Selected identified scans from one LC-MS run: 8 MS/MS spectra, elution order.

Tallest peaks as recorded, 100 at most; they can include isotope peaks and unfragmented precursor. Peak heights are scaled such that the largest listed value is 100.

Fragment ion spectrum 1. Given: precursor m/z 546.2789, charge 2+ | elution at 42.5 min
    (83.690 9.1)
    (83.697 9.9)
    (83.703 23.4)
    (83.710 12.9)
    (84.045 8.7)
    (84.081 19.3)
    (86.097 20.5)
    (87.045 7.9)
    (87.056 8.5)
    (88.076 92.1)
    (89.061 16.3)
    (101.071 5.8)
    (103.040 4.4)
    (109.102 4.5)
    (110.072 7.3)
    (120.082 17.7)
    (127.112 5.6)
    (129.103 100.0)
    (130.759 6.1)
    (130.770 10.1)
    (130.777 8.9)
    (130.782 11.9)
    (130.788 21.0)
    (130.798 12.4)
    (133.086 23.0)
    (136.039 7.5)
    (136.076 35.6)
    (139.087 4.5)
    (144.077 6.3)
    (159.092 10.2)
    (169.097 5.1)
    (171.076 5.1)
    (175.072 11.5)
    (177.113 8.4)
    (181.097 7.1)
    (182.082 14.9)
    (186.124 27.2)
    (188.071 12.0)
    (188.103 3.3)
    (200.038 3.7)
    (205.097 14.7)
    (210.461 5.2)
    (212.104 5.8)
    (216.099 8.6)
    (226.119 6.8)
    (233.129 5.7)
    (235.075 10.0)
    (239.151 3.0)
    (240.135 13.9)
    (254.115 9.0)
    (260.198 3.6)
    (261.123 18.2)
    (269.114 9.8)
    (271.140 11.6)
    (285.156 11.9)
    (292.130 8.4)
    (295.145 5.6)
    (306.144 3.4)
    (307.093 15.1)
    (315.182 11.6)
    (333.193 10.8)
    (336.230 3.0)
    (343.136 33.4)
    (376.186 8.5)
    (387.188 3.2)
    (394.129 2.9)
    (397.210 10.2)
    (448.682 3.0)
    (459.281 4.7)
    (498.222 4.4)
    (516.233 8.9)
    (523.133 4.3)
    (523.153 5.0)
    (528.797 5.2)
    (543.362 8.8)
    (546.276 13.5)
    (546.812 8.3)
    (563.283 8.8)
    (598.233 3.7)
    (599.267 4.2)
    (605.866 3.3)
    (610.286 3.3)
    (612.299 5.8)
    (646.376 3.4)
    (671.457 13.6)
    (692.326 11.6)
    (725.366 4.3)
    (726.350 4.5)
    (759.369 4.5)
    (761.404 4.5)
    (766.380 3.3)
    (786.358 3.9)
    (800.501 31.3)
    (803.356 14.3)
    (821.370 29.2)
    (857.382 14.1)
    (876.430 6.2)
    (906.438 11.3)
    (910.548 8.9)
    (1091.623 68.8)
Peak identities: [(84.045, "imm. Q-NH3"), (84.081, "imm. K-NH3"), (101.071, "imm. Q"), (120.082, "imm. F"), (136.076, "imm. Y"), (169.097, "b2-NH3"), (182.082, "y1"), (186.124, "b2"), (269.114, "y2"), (315.182, "b3-H2O"), (333.193, "b3"), (397.210, "y3"), (612.299, "y5"), (759.369, "y6"), (906.438, "y7")]
Possible identities:
* GKFFSQKSY (90%)
Share of listed intensity explained: 16%; Bond coverage: 6 of 8; Protein's organism: Homo sapiens

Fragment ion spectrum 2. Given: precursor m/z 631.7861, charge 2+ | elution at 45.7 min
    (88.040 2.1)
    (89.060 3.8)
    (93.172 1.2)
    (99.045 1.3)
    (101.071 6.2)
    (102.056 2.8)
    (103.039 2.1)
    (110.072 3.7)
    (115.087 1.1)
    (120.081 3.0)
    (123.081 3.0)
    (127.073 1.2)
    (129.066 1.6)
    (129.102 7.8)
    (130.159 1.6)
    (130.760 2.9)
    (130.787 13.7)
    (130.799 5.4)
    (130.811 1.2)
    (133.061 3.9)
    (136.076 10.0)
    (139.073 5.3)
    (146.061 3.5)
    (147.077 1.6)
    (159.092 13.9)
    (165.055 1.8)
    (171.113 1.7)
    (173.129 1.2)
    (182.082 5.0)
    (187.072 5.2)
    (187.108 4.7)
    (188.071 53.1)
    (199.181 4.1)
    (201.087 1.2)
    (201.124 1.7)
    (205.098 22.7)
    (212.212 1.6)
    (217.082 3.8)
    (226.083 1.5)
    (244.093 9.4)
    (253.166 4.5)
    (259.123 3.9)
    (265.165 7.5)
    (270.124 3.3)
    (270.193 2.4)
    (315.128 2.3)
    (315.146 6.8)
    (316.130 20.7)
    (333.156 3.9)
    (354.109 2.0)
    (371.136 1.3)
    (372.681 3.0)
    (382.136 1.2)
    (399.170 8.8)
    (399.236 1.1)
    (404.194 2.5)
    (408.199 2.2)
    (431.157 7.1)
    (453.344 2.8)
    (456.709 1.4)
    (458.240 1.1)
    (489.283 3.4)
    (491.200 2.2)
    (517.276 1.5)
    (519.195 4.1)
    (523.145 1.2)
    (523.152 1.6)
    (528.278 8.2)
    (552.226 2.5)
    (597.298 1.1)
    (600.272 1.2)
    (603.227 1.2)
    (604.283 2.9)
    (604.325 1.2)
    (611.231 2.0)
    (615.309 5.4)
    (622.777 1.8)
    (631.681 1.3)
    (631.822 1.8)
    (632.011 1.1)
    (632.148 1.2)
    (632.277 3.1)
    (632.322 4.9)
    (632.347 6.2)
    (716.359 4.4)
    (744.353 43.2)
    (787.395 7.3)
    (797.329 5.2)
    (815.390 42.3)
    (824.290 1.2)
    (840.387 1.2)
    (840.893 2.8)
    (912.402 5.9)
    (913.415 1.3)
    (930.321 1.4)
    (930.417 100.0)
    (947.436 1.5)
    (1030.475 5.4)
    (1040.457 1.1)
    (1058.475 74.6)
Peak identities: [(88.040, "imm. D"), (101.071, "imm. Q"), (102.056, "imm. E"), (159.092, "imm. W"), (187.072, "internal AD"), (201.087, "internal EA"), (205.098, "y1"), (217.082, "internal ES"), (244.093, "internal DQ"), (253.166, "b2-NH3"), (270.193, "b2"), (315.128, "internal ADQ"), (315.146, "y2-H2O"), (316.130, "y2-NH3"), (333.156, "y2"), (372.681, "b6++"), (399.236, "b3"), (408.199, "b7++"), (431.157, "y3-NH3"), (456.709, "b8-H2O++"), (528.278, "b4"), (597.298, "b5-H2O"), (615.309, "b5"), (622.777, "precursor-H2O++"), (716.359, "a6"), (744.353, "b6"), (787.395, "a7"), (815.390, "b7"), (912.402, "b8-H2O"), (930.417, "b8"), (1030.475, "a9"), (1040.457, "b9-H2O"), (1058.475, "b9")]
Possible identities:
* LREESEADQW (99%)
Share of listed intensity explained: 63%; Bond coverage: 8 of 9; Protein's organism: Homo sapiens

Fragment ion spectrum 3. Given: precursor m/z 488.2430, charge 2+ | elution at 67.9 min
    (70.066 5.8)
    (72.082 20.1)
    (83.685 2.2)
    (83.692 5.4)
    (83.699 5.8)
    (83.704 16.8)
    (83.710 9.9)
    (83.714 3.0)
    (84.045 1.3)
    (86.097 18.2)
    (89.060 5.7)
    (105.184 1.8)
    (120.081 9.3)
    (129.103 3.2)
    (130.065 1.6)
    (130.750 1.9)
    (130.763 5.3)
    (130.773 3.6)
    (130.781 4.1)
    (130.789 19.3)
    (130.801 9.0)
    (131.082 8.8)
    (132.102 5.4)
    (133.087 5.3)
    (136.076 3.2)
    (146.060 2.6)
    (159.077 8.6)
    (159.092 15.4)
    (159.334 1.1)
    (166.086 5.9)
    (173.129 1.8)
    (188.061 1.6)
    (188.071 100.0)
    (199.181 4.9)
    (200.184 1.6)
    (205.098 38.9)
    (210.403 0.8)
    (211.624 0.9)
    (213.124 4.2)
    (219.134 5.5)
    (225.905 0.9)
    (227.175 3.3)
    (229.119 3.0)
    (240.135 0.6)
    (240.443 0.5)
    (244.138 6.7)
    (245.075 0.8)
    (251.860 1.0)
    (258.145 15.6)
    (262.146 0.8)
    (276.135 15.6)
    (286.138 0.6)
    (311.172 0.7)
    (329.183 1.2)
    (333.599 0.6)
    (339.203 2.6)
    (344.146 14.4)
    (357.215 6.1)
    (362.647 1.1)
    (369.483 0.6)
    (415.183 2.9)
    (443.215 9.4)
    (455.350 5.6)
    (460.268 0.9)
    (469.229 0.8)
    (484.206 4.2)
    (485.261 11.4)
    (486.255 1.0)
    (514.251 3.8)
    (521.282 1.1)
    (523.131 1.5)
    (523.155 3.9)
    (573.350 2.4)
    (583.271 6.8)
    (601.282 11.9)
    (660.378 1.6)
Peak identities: [(72.082, "imm. V"), (84.045, "imm. E-H2O"), (131.082, "a2"), (159.077, "b2"), (159.092, "imm. W"), (205.098, "y1"), (240.135, "b3-H2O"), (258.145, "b3"), (276.135, "y2"), (286.138, "internal DVA"), (339.203, "b4-H2O"), (344.146, "internal VED"), (357.215, "b4"), (415.183, "internal EDVA"), (443.215, "internal VVED"), (486.255, "b5"), (583.271, "b6-H2O"), (601.282, "b6")]
Possible identities:
* SAVVEDVAW (99%)
Share of listed intensity explained: 35%; Bond coverage: 7 of 8; Protein's organism: Homo sapiens

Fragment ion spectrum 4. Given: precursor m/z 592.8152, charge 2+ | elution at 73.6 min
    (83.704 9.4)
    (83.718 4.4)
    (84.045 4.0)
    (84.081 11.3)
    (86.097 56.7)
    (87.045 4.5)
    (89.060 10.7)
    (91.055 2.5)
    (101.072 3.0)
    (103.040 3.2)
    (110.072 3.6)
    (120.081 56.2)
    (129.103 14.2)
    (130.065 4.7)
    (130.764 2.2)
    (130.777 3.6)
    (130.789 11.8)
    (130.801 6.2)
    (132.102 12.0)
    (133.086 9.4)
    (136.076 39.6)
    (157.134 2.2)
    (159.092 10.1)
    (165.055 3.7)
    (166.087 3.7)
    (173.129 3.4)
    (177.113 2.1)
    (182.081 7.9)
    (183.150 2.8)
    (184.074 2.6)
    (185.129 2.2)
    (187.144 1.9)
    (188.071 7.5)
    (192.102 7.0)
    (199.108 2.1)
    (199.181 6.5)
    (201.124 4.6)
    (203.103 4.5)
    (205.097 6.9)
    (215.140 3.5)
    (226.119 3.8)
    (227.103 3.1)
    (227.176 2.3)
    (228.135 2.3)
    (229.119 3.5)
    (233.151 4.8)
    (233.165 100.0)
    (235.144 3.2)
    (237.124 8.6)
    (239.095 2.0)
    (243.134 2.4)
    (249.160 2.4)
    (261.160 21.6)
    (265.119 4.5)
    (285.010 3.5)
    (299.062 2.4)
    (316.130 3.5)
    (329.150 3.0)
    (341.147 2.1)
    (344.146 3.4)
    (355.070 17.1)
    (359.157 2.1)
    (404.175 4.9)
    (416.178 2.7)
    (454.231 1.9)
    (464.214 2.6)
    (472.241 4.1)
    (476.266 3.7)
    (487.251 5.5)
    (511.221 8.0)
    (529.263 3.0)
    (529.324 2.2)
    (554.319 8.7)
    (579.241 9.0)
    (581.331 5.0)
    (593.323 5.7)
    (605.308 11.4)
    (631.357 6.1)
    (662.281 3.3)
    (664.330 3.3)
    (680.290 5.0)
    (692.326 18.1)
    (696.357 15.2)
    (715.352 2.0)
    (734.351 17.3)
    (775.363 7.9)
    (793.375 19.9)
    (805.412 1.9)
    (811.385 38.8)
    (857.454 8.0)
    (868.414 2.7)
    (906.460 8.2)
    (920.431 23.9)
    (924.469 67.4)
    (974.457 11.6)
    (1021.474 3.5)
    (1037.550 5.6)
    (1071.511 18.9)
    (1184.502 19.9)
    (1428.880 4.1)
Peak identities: [(84.081, "imm. K-NH3"), (86.097, "imm. L/I"), (120.081, "imm. F"), (132.102, "y1"), (136.076, "imm. Y"), (199.181, "internal LI-CO"), (201.124, "internal ID-CO"), (215.140, "y2-H2O"), (227.176, "internal LI"), (229.119, "internal ID"), (233.151, "y2"), (233.165, "a2"), (237.124, "internal YT-CO"), (261.160, "b2"), (265.119, "internal YT"), (344.146, "internal IDD"), (359.157, "internal DDK"), (416.178, "internal DDKG"), (464.214, "internal DKGY"), (472.241, "internal IDDK"), (581.331, "y5"), (696.357, "y6"), (793.375, "y7-H2O"), (811.385, "y7"), (906.460, "y8-H2O"), (924.469, "y8"), (1037.550, "y9")]
Possible identities:
* FLIDDKGYTL (99%)
Share of listed intensity explained: 54%; Bond coverage: 7 of 9; Protein's organism: Homo sapiens

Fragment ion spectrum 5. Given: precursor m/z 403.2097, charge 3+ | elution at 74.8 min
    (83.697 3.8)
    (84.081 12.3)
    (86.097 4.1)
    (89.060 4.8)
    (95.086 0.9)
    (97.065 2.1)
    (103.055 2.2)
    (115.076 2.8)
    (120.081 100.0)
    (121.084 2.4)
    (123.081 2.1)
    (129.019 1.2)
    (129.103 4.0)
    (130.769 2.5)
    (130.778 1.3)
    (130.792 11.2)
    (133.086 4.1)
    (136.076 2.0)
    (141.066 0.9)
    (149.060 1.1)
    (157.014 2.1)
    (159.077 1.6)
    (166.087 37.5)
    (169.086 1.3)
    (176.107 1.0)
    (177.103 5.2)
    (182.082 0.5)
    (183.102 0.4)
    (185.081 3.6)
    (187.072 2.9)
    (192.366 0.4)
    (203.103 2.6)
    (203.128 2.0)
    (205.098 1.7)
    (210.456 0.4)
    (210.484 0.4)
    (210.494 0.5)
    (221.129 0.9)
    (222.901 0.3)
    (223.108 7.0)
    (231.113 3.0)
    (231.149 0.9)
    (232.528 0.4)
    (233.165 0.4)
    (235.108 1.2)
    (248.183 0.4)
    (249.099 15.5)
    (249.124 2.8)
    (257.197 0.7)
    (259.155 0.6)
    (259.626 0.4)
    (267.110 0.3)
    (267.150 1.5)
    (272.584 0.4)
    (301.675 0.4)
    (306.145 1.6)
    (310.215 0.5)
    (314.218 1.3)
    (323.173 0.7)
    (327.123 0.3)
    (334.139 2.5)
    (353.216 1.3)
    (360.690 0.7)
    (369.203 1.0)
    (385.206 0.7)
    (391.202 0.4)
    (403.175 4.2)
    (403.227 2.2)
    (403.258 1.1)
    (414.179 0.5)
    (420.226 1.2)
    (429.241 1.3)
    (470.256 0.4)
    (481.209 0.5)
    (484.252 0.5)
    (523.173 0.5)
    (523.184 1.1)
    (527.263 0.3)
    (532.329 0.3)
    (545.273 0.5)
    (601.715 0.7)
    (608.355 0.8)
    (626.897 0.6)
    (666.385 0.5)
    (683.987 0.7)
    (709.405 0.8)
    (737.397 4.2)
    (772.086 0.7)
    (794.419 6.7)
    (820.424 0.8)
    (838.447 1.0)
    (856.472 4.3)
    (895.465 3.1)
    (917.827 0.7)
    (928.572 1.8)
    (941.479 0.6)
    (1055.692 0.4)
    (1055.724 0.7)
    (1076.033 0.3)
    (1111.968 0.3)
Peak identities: [(84.081, "imm. K-NH3"), (120.081, "imm. F"), (121.084, "imm. F isotope"), (129.103, "b2++"), (141.066, "internal TG-H2O"), (159.077, "internal TG"), (166.087, "y1"), (187.072, "internal GE"), (205.098, "y2-H2O"), (221.129, "internal FT-CO"), (223.108, "y2"), (231.113, "internal FT-H2O"), (249.124, "internal FT"), (257.197, "b2"), (306.145, "y3-H2O"), (334.139, "internal FGE"), (360.690, "b6-NH3++"), (369.203, "b6++"), (481.209, "internal FFGE"), (484.252, "b8-H2O++"), (608.355, "b5"), (709.405, "a6"), (737.397, "b6")]
Possible identities:
* KKFFGEFTGF (90%)
Share of listed intensity explained: 59%; Bond coverage: 5 of 9; Protein's organism: Homo sapiens

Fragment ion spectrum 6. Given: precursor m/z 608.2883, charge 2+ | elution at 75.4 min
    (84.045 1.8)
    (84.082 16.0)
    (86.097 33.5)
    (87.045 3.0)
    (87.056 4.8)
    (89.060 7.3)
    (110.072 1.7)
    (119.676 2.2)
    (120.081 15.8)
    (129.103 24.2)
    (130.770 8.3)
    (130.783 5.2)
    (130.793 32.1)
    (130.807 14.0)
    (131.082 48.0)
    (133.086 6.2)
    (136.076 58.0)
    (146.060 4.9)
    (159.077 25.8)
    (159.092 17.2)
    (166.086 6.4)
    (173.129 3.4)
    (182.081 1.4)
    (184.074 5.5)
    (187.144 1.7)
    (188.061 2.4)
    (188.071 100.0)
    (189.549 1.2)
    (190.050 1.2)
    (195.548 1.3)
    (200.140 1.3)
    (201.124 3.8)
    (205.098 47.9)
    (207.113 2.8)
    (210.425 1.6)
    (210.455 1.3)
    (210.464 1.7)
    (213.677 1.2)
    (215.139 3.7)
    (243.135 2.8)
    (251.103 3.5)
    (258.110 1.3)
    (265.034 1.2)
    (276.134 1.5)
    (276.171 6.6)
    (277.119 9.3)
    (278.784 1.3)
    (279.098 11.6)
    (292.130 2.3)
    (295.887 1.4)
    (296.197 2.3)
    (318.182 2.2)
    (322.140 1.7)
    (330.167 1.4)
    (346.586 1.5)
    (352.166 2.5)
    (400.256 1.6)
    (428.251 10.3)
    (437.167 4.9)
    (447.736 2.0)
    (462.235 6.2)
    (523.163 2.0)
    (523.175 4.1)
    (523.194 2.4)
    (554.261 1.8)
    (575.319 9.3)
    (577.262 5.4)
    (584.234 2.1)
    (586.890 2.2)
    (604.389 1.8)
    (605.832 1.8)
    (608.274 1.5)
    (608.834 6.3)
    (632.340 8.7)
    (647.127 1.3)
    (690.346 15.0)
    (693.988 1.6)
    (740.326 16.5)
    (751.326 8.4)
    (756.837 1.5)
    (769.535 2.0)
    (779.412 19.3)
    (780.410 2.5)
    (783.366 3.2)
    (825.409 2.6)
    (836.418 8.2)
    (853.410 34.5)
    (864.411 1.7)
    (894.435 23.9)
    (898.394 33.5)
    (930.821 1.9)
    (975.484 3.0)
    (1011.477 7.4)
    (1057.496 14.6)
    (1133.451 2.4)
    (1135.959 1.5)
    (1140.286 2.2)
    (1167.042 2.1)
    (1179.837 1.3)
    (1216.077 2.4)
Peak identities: [(84.082, "imm. K-NH3"), (86.097, "imm. L/I"), (120.081, "imm. F"), (131.082, "a2"), (136.076, "imm. Y"), (159.077, "b2"), (159.092, "imm. W"), (200.140, "internal KA"), (205.098, "y1"), (251.103, "internal YD-CO"), (276.171, "internal FK"), (279.098, "internal YD"), (318.182, "y2"), (322.140, "b3"), (428.251, "internal KADI"), (437.167, "b4"), (462.235, "internal DFKA"), (554.261, "internal YDFK"), (584.234, "b5"), (632.340, "y5"), (779.412, "y6"), (780.410, "y6 isotope"), (783.366, "b7"), (894.435, "y7"), (898.394, "b8"), (1011.477, "b9"), (1057.496, "y8")]
Possible identities:
* SAYDFKADIW (99%)
Share of listed intensity explained: 50%; Bond coverage: 7 of 9; Protein's organism: Homo sapiens

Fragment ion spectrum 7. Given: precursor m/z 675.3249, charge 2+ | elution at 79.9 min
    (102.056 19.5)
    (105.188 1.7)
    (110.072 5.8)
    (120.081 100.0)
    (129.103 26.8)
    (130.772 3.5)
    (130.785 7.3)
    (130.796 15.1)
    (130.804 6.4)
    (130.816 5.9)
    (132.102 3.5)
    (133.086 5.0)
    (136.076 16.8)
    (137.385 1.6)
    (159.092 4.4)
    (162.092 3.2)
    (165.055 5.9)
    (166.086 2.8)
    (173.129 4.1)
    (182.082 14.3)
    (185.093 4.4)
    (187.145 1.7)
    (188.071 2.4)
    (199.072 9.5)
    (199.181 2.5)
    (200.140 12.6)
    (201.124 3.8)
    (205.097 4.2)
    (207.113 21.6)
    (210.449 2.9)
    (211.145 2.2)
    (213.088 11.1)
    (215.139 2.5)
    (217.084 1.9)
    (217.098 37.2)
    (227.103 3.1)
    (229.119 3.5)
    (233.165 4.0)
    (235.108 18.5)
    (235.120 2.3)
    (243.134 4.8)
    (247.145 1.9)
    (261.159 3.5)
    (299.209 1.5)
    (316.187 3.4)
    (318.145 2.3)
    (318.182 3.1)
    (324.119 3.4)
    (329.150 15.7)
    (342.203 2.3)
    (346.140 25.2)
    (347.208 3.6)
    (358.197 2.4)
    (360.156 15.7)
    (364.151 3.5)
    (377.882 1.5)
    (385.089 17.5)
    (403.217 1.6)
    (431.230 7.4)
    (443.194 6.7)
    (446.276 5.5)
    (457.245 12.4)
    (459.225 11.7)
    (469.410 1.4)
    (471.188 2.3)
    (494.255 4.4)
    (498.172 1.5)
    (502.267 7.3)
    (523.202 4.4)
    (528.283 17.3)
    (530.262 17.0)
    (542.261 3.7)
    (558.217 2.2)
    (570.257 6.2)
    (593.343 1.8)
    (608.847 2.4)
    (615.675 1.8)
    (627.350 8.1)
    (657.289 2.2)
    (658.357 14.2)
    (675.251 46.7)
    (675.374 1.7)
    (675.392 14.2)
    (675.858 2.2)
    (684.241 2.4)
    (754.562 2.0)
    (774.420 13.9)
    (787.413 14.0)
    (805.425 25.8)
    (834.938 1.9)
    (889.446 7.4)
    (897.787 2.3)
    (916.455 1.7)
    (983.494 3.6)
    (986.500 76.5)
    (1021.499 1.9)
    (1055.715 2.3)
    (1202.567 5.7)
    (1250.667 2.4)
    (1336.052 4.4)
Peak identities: [(102.056, "imm. E"), (120.081, "imm. F"), (136.076, "imm. Y"), (182.082, "y1"), (185.093, "internal PD-CO"), (199.072, "internal SE-H2O"), (200.140, "internal AK"), (207.113, "a2"), (213.088, "internal PD"), (217.084, "internal SE"), (217.098, "b2-H2O"), (227.103, "internal EP"), (235.108, "b2"), (247.145, "internal FV"), (299.209, "internal VAK"), (318.182, "internal FVA"), (329.150, "y2"), (346.140, "b3-H2O"), (347.208, "internal AKF"), (360.156, "internal PDF"), (364.151, "b3"), (443.194, "b4-H2O"), (446.276, "internal FVAK"), (457.245, "y3"), (459.225, "internal PDFV"), (528.283, "y4"), (530.262, "internal PDFVA"), (558.217, "b5-H2O"), (627.350, "y5"), (658.357, "internal PDFVAK"), (774.420, "y6"), (889.446, "y7"), (986.500, "y8"), (1021.499, "b9"), (1202.567, "y10")]
Possible identities:
* FSEPDFVAKFY (99%)
Share of listed intensity explained: 61%; Bond coverage: 10 of 10; Protein's organism: Homo sapiens

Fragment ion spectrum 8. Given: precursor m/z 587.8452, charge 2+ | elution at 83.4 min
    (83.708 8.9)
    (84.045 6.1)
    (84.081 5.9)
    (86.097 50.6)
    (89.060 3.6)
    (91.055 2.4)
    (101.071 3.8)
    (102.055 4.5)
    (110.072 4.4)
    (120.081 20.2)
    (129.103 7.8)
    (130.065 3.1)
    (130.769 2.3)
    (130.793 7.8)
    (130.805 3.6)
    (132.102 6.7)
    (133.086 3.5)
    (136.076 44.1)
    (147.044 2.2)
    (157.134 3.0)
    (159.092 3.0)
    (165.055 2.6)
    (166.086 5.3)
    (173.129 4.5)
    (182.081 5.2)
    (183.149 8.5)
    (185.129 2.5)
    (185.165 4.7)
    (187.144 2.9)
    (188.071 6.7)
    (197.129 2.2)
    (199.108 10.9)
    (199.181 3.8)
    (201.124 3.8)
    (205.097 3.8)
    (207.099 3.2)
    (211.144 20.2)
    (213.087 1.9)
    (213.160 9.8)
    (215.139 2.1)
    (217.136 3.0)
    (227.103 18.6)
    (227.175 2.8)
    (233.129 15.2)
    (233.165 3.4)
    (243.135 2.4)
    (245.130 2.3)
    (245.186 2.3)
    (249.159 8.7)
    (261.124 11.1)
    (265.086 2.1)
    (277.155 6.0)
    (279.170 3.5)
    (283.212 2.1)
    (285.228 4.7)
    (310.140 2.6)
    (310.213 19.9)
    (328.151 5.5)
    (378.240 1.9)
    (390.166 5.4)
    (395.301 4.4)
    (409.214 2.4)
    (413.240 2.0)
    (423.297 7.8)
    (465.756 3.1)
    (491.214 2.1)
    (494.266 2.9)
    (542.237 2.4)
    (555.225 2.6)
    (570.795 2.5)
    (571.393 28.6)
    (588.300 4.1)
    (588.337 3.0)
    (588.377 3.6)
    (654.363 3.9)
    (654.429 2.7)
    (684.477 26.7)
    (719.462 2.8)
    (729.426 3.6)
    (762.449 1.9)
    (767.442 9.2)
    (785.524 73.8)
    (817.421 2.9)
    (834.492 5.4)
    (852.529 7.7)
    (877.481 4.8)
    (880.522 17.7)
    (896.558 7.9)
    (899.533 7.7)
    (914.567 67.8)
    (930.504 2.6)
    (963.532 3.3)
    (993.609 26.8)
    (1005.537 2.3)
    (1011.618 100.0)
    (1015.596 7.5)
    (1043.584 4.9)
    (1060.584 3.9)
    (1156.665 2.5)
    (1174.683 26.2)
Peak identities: [(84.045, "imm. E-H2O"), (86.097, "imm. L/I"), (102.055, "imm. E"), (132.102, "y1"), (136.076, "imm. Y"), (187.144, "internal TL-CO"), (197.129, "internal TL-H2O"), (199.108, "internal PE-CO"), (215.139, "internal TL"), (227.103, "internal PE"), (227.175, "y2-H2O"), (233.129, "a2"), (245.186, "y2"), (261.124, "b2"), (310.140, "internal PET-H2O"), (328.151, "internal PET"), (390.166, "b3"), (409.214, "b7++"), (465.756, "b8++"), (491.214, "b4"), (571.393, "y5"), (684.477, "y6"), (785.524, "y7"), (817.421, "b7"), (896.558, "y8-H2O"), (914.567, "y8"), (930.504, "b8"), (993.609, "y9-H2O"), (1011.618, "y9"), (1015.596, "a9"), (1043.584, "b9"), (1174.683, "precursor")]
Possible identities:
* YPETLGRLLI (99%)
Share of listed intensity explained: 62%; Bond coverage: 8 of 9

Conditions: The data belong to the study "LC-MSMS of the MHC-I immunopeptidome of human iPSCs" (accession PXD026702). Taxon: Homo sapiens. The study profiles MHC class I-presented peptides of human induced pluripotent stem cells to find pluripotency-associated peptides that could serve as shared tumor-specific antigens. Three iPSC lines were analysed either untreated or after interferon gamma treatment to raise MHC-I levels, each in two technical injections. Sample conditions: strain: Fibro-iPSC; material: cells; treatment: interferon gamma; dose: 40 ng/mL; time: 72 hours; extract: MHC class I immunoprecipitation (W6/32). The experiment did not involve protease digestion of the sample. Instrument | Q Exactive HF.